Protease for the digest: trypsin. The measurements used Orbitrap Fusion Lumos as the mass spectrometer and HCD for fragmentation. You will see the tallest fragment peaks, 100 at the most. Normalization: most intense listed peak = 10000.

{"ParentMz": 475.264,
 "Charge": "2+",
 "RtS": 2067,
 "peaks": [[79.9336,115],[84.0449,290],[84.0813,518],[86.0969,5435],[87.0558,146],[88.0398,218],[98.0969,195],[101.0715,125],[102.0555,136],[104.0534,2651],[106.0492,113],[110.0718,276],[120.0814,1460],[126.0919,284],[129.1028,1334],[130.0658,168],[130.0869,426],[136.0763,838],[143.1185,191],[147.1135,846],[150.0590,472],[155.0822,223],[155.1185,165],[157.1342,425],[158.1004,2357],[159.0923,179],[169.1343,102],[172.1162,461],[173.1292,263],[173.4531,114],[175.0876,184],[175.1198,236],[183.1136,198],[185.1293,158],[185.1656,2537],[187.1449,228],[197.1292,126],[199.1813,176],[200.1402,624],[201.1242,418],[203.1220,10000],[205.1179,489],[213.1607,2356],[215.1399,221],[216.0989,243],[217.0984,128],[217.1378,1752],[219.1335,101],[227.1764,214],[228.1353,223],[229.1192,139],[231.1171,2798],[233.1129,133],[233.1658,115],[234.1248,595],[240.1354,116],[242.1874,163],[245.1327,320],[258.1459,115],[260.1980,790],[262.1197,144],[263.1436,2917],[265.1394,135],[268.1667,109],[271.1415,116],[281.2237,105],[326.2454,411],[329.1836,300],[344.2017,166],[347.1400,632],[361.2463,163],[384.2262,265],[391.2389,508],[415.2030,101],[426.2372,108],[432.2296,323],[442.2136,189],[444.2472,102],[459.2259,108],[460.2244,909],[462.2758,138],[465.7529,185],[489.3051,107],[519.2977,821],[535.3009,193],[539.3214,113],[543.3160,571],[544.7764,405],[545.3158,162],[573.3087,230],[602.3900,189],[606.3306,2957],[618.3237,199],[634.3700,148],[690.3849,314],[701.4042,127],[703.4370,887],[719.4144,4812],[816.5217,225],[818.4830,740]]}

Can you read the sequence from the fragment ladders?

The precursor, m/z 475.264 with charge state 2+, has neutral mass 948.513 Da.

y series, C-terminal end first, starting from the mass of water plus a proton (19.018):
y1 147.1135: +128.0957 = K
y2 260.1980: +113.0845 = L/I
y3 391.2389: +131.0409 = M
y4 462.2758: +71.0369 = A
y5 519.2977: +57.0219 = G
y6 606.3306: +87.0329 = S
y7 719.4144: +113.0838 = L/I
y8 818.4830: +99.0686 = V
From the final y ion to the whole peptide (MH+): 131.04 = M

b ladder (N-terminus first), start = proton (1.007):
b2 231.1171: +230.1098 = a mass that would fit E + T, or M + V
b3 344.2017: +113.0846 = L/I

Match = MVISGAMLK, mass (calc.) = 948.514 Da. The mass differences alone cannot distinguish L from I.

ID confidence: 0.99
Ion assignments: 203.1220 a2, 86.0969 immonium L/I, 719.4144 y7, 606.3306 y6, 231.1171 b2, 104.0534 immonium M, 185.1656 VI-CO internal, 213.1607 VI internal, 217.1378 ML-CO internal, 129.1028 y1-H2O, 147.1135 y1, 519.2977 y5, 260.1980 y2, 818.4830 y8, 347.1400 SGAM internal, 84.0813 immonium K-NH3, 391.2389 y3, 130.0869 y1-NH3, 201.1242 IS internal, 245.1327 ML internal, 329.1836 ISGA internal, 173.1292 IS-CO internal, 216.0989 SGA internal, 183.1136 IS-H2O internal, 344.2017 b3, 242.1874 y2-H2O, 462.2758 y4, 701.4042 y7-H2O, 240.1354 ISG-H2O internal, 258.1459 ISG internal